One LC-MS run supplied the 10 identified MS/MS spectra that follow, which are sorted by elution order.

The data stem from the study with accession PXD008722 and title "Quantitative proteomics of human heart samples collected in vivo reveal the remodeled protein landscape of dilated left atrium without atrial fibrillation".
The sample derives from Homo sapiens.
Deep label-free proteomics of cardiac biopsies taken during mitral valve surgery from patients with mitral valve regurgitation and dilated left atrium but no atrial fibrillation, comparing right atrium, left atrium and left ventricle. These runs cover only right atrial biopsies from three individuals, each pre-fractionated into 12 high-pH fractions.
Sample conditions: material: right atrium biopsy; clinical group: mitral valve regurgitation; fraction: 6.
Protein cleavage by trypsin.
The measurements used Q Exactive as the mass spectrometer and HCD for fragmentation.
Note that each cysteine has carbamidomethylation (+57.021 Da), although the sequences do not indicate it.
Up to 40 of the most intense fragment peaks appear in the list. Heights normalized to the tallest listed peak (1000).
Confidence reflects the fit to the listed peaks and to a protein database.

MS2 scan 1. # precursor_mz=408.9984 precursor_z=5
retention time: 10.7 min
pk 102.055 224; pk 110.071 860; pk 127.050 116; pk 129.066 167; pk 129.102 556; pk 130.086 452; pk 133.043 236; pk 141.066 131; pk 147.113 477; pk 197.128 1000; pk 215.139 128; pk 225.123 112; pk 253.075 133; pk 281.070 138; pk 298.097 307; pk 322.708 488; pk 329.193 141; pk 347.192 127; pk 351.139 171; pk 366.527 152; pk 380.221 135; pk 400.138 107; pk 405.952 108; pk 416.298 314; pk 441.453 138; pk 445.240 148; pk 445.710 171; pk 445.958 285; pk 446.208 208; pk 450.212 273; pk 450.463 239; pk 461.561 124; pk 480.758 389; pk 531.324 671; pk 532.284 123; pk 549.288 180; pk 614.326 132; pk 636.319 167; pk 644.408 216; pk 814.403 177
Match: ELCHTQSSHASLRADAEK via the M+1 peak [0.90]
Modifications: only the fixed ones
Calculated monoisotopic mass: 2038.9491 Da
Order not fixed by the main ion series: E1-Q6, S11-D15, A16-E17
Annotation: a1 = 102.055, immonium H = 110.071, y1-H2O = 129.102, y1-NH3 = 130.086, immonium C(cam) = 133.043, y1 = 147.113, a2 = 215.139, b2-H2O = 225.123, y3 = 347.192, y10^3 = 366.527, y8^2 = 445.240, y9^2 = 480.758, y10^2 = 549.288, y12^2 = 636.319

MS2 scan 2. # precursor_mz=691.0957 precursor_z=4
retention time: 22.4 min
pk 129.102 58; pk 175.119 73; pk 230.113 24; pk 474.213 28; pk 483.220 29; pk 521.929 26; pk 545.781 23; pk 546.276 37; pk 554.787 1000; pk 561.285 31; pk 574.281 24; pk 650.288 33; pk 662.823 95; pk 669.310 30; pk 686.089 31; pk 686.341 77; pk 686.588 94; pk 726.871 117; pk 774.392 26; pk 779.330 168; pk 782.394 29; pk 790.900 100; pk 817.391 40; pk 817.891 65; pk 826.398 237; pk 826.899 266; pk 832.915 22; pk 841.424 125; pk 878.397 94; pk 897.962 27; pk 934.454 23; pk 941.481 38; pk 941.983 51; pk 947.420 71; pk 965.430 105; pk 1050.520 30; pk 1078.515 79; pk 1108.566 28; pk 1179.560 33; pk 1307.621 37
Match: NRESYEVSLTQKTDPSVRPMHER via the M+2 peak [0.99]
Modifications: none
Calculated monoisotopic mass: 2758.3457 Da
Order not fixed by the main ion series: N1-Y5, T13-D14, P15-R18, P19-E22
Annotation: y1 = 175.119, int(TQ) = 230.113, b8-H2O^2 = 474.213, b8^2 = 483.220, y9-H2O^2 = 545.781, y9-NH3^2 = 546.276, y9^2 = 554.787, y14^3 = 561.285, b5 = 650.288, y11^2 = 662.823, y5 = 669.310, parent-H2O^4 = 686.089, parent-NH3^4 = 686.341, parent-NH3^4 isotope = 686.588, y12^2 = 726.871, b6 = 779.330, y13-NH3^2 = 782.394, y13^2 = 790.900, b14-H2O^2 = 817.391, b14-NH3^2 = 817.891, b14^2 = 826.398, b14^2 isotope = 826.899, y14-NH3^2 = 832.915, y14^2 = 841.424, b7 = 878.397, y15^2 = 897.962, y16^2 = 941.481, y16^2 isotope = 941.983, b8-H2O = 947.420, b8 = 965.430, a9 = 1050.520, b9 = 1078.515, y9 = 1108.566, b10 = 1179.560, b11 = 1307.621

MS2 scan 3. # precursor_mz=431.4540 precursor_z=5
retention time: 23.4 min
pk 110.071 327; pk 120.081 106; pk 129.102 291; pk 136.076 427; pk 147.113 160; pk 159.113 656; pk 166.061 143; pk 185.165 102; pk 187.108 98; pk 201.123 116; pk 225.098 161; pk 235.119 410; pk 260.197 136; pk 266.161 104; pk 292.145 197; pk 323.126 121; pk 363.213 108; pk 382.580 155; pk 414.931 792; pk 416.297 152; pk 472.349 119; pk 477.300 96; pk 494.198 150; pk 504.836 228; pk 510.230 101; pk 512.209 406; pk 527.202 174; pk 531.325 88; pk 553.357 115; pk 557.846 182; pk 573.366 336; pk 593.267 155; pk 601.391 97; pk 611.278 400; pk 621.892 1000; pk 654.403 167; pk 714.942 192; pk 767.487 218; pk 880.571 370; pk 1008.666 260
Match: TSHGEVISVPHKIITHLRK via the M+1 peak [0.99]
Modifications: none
Calculated monoisotopic mass: 2151.2277 Da
Order not fixed by the main ion series: T1-E5, S8-V9, L17-R18
Annotation: immonium H = 110.071, y1-H2O = 129.102, y1 = 147.113, int(SV-CO) = 159.113, int(SV) = 187.108, int(IS) = 201.123, int(SH) = 225.098, int(PH) = 235.119, int(HK) = 266.161, int(PHK) = 363.213, y9^3 = 382.580, y10^3 = 414.931, y3 = 416.297, b5-H2O = 494.198, y8^2 = 504.836, b5 = 512.209, y4 = 553.357, y9^2 = 573.366, b6-H2O = 593.267, b6 = 611.278, y10^2 = 621.892, y5 = 654.403, y12^2 = 714.942, y6 = 767.487, y7 = 880.571, y8 = 1008.666

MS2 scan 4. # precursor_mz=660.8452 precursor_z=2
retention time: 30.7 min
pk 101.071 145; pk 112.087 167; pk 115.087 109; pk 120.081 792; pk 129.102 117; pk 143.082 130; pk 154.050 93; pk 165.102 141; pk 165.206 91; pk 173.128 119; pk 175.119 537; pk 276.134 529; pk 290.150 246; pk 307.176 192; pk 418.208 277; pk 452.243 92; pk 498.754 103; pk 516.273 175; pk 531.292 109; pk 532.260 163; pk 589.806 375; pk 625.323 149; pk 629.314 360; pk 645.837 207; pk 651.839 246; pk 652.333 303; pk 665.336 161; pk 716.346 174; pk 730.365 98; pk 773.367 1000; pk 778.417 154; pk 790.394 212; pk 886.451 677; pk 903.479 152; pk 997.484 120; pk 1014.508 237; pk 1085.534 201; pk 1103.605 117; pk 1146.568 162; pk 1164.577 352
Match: AAFQLGSPW(diox)RR [0.90]
Modifications: dioxidation on W9
Calculated monoisotopic mass: 1319.6735 Da
Order not fixed by the main ion series: G6-R10
Annotation: immonium Q = 101.071, immonium R-NH3 = 112.087, a2 = 115.087, immonium F = 120.081, b2 = 143.082, y1 = 175.119, int(FQ) = 276.134, b3 = 290.150, b4 = 418.208, y7^2 = 452.243, y8^2 = 516.273, b5 = 531.292, y3-NH3 = 532.260, y9^2 = 589.806, y10^2 = 625.323, y4-NH3 = 629.314, parent-H2O^2 = 651.839, parent-NH3^2 = 652.333, y5-NH3 = 716.346, y6-NH3 = 773.367, y6 = 790.394, y7-NH3 = 886.451, y7 = 903.479, y8-NH3 = 1014.508, b10 = 1146.568

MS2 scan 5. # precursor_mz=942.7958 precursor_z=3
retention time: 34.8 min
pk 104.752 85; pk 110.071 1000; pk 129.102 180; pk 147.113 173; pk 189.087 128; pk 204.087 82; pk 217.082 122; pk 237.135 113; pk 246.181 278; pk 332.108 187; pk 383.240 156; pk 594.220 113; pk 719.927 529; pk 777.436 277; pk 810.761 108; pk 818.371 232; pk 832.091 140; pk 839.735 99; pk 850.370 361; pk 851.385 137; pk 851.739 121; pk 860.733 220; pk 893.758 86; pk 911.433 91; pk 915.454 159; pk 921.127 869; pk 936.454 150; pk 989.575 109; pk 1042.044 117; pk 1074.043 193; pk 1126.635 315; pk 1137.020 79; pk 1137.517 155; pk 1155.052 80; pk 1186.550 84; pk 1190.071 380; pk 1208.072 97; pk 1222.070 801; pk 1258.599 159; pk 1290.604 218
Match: SEDFSLPAYM(ox)DRRDHPLPEVAHVK via the M+1 peak [0.85]
Modifications: oxidation on M10
Calculated monoisotopic mass: 2824.3603 Da
Order not fixed by the main ion series: S1-E2, F4-L6, P7-D11, R12-D14, P16-E19
Annotation: immonium H = 110.071, y1-H2O = 129.102, y1 = 147.113, a2 = 189.087, b2 = 217.082, int(HV) = 237.135, y2 = 246.181, b3 = 332.108, y3 = 383.240, int(PAYM(ox)D) = 594.220, y13^2 = 777.436, y21^3 = 832.091, b14^2 = 850.370, parent-CH4SO^3 = 921.127, parent-H2O^3 = 936.454, y9 = 989.575, y18-CH4SO^2 = 1042.044, y18^2 = 1074.043, y10 = 1126.635, b19^2 = 1137.020, b19^2 isotope = 1137.517, b20^2 = 1186.550, b21^2 = 1222.070, b22^2 = 1290.604

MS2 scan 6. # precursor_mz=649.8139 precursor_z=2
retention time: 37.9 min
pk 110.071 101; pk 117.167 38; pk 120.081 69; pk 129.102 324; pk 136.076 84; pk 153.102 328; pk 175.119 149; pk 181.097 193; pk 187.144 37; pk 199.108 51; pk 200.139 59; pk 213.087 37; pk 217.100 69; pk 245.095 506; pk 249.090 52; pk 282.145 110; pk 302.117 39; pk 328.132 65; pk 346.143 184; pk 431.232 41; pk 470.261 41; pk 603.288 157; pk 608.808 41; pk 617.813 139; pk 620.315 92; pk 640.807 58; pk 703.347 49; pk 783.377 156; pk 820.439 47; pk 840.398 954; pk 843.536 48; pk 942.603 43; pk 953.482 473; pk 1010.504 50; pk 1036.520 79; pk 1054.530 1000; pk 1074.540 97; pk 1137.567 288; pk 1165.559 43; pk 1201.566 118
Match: PM(ox)TLGYW(diox)NIR [0.85]
Modifications: oxidation on M2 and dioxidation on W7
Calculated monoisotopic mass: 1297.6125 Da
Order not fixed by the main ion series: W7-I9
Annotation: immonium Y = 136.076, y1 = 175.119, b2-CH4SO = 181.097, a2 = 217.100, b2 = 245.095, int(M(ox)T) = 249.090, b3-CH4SO = 282.145, b3-H2O = 328.132, b3 = 346.143, y4-NH3 = 603.288, parent-CH4SO^2 = 617.813, y4 = 620.315, parent-H2O^2 = 640.807, y5 = 783.377, y6 = 840.398, y7 = 953.482, y8-H2O = 1036.520, y8 = 1054.530, y9-CH4SO = 1137.567, y9 = 1201.566

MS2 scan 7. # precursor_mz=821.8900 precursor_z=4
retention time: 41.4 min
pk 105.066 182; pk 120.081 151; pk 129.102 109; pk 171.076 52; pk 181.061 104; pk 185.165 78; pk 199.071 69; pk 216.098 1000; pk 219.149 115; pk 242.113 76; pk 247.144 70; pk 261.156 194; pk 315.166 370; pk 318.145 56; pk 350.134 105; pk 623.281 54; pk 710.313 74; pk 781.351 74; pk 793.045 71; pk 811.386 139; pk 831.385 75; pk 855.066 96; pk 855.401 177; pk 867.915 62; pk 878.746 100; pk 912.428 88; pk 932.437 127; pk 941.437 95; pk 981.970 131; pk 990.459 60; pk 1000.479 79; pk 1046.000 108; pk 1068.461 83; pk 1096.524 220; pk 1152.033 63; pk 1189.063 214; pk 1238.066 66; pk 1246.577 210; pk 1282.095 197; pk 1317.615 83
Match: SQVFSTAADGQTQVEIKVCQGEREMAGDNK via the M+1 peak [0.99]
Modifications: only the fixed ones
Calculated monoisotopic mass: 3282.5245 Da
Order not fixed by the main ion series: S1-Q2, G10-Q11, I16-E24, M25-D28, N29-K30
Annotation: immonium F = 120.081, y1-H2O = 129.102, b2-NH3 = 199.071, b2 = 216.098, int(VF-CO) = 219.149, int(VF) = 247.144, y2 = 261.156, b3 = 315.166, y6^2 = 318.145, y21^3 = 793.045, y22^3 = 831.385, y23^3 = 855.066, y23^3 isotope = 855.401, y15^2 = 867.915, y24^3 = 878.746, y25^3 = 912.428, y16^2 = 932.437, y26^3 = 941.437, y17^2 = 981.970, y27^3 = 990.459, y18^2 = 1046.000, y19^2 = 1096.524, y20-NH3^2 = 1152.033, y21^2 = 1189.063, y22-NH3^2 = 1238.066, y22^2 = 1246.577, y23^2 = 1282.095, y24^2 = 1317.615

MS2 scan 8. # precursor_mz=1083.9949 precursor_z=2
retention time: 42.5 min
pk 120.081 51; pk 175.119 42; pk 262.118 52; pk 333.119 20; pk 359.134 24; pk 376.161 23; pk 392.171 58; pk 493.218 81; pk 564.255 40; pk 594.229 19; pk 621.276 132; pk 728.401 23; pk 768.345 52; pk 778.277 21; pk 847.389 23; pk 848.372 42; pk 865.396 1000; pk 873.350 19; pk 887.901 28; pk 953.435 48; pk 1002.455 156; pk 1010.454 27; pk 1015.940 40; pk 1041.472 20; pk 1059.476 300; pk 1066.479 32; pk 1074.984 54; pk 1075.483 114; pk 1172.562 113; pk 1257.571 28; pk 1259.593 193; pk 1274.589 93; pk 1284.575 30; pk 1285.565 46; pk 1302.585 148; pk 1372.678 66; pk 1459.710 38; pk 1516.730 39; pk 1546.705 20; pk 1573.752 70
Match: FNNW(diox)GGSLSLGHPFGATGCR [0.90]
Modifications: dioxidation on W4
Calculated monoisotopic mass: 2165.9701 Da
Order not fixed by the main ion series: G18-C19
Annotation: immonium F = 120.081, y1 = 175.119, b2 = 262.118, int(NW(diox)) = 333.119, b3-NH3 = 359.134, b3 = 376.161, y3 = 392.171, y4 = 493.218, y5 = 564.255, b4 = 594.229, y6 = 621.276, y7 = 768.345, b7-NH3 = 778.277, y8-H2O = 847.389, y8-NH3 = 848.372, y8 = 865.396, y17-NH3^2 = 887.901, y18^2 = 953.435, y9 = 1002.455, y19^2 = 1010.454, y10-H2O = 1041.472, y10 = 1059.476, parent-H2O^2 = 1074.984, parent-NH3^2 = 1075.483, y11 = 1172.562, y12 = 1259.593, a12 = 1274.589, b12-H2O = 1284.575, b12-NH3 = 1285.565, b12 = 1302.585, y13 = 1372.678, y14 = 1459.710, y15 = 1516.730, b14 = 1546.705, y16 = 1573.752

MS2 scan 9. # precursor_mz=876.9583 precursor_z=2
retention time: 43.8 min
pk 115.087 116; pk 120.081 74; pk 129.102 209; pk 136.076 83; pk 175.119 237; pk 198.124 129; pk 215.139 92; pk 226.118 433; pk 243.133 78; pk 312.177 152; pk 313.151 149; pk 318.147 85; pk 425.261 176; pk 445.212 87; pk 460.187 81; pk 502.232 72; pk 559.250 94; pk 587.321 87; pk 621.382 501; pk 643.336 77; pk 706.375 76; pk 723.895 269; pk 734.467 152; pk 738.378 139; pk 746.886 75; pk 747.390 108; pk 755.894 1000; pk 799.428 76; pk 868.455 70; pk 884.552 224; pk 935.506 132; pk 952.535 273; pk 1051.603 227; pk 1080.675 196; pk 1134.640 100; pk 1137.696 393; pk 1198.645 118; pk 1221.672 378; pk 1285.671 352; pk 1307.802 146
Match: LEPQSM(ox)VW(diox)LPVLHR [0.90]
Modifications: oxidation on M6 and dioxidation on W8
Calculated monoisotopic mass: 1751.9029 Da
Order not fixed by the main ion series: L1-E2, P3-Q4, P10-V11
Annotation: y1 = 175.119, int(PQ-CO) = 198.124, a2 = 215.139, int(PQ) = 226.118, b2 = 243.133, y2 = 312.177, int(PQS) = 313.151, y3 = 425.261, int(PQSM(ox)) = 460.187, int(PQSM(ox)V) = 559.250, y5 = 621.382, y10^2 = 643.336, y12-CH4SO^2 = 723.895, y6 = 734.467, y12-H2O^2 = 746.886, y12-H2O^2 isotope = 747.390, y12^2 = 755.894, y7-NH3 = 935.506, y7 = 952.535, y8 = 1051.603, y9-CH4SO = 1134.640, y9 = 1198.645, y10-CH4SO = 1221.672, y10 = 1285.671

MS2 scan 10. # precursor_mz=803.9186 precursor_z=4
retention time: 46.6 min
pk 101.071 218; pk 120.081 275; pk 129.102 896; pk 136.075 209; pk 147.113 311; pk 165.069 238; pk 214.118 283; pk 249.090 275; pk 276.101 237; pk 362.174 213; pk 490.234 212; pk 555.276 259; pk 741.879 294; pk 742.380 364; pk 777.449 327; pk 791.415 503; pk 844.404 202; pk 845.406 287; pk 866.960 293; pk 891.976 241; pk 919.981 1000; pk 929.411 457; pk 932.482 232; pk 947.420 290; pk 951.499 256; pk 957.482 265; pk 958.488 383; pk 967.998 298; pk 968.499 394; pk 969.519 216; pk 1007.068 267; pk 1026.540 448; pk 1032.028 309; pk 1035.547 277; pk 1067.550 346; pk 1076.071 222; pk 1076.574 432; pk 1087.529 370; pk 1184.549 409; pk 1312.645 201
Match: TM(ox)IQQQGGSIVNVGSIVGLKGNSGQSVYSASK via the M+2 peak [0.90]
Modifications: oxidation on M2
Calculated monoisotopic mass: 3209.6350 Da
Order not fixed by the main ion series: T1-M2, Q5-S9, G14-I16, G18-L19, G21-V27, Y28-S31
Annotation: immonium Q = 101.071, y1-H2O = 129.102, immonium Y = 136.075, y1 = 147.113, int(VN) = 214.118, b2 = 249.090, b3 = 362.174, b4 = 490.234, y5 = 555.276, y15^2 = 741.879, y15^2 isotope = 742.380, y16^2 = 791.415, y19^2 = 919.981, b9-H2O = 929.411, b9 = 947.420, y20^2 = 969.519, y21^2 = 1026.540, y22-NH3^2 = 1067.550, y22^2 = 1076.071, y22^2 isotope = 1076.574, y12 = 1184.549, y13 = 1312.645